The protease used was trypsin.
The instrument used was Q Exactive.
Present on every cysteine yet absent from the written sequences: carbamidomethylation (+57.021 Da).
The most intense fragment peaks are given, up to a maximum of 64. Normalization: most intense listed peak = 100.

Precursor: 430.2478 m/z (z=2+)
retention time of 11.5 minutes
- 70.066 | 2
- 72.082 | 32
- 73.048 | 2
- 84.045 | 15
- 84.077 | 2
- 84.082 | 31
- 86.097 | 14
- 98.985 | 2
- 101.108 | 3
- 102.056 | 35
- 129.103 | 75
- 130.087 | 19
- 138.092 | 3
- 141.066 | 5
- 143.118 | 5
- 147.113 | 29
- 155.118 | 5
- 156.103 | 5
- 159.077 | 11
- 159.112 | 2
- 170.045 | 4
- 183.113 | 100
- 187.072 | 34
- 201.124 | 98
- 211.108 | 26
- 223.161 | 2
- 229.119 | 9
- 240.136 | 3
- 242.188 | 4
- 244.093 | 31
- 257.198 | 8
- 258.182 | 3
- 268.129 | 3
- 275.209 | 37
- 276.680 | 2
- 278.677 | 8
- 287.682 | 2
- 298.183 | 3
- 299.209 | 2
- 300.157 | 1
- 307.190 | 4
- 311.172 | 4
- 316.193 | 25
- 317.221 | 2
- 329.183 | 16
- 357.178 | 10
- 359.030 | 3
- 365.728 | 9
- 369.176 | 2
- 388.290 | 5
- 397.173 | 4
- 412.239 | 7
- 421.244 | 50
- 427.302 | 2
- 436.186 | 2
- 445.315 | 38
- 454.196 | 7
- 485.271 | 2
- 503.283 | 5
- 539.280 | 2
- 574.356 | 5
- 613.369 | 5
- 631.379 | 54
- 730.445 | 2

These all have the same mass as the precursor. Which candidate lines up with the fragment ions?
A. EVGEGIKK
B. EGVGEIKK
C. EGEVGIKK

The answer is A. Counting the matched b and y ions gives 12 for A, 8 for B and 8 for C.

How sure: 0.99
Fragment ions:
147.11,y1
275.21,y2
388.29,y3
445.32,y4
223.16,y4++
574.36,y5
287.68,y5++
631.38,y6
316.19,y6++
730.45,y7
365.73,y7++
229.12,b2
129.10,y1-H2O
130.09,y1-NH3
257.20,y2-H2O
258.18,y2-NH3
427.30,y4-H2O
278.68,y5-H2O++
613.37,y6-H2O
307.19,y6-H2O++
211.11,b2-H2O
268.13,b3-H2O
397.17,b4-H2O
454.20,b5-H2O
102.06,a1
201.12,a2
421.24,p-H2O++
159.08,internal GE-CO
187.07,internal GE
242.19,internal IK
244.09,internal GEG
299.21,internal GIK
300.16,internal EGI
357.18,internal GEGI
72.08,imm V
84.05,imm E-H2O
84.08,imm K-NH3
86.10,imm L/I
101.11,imm K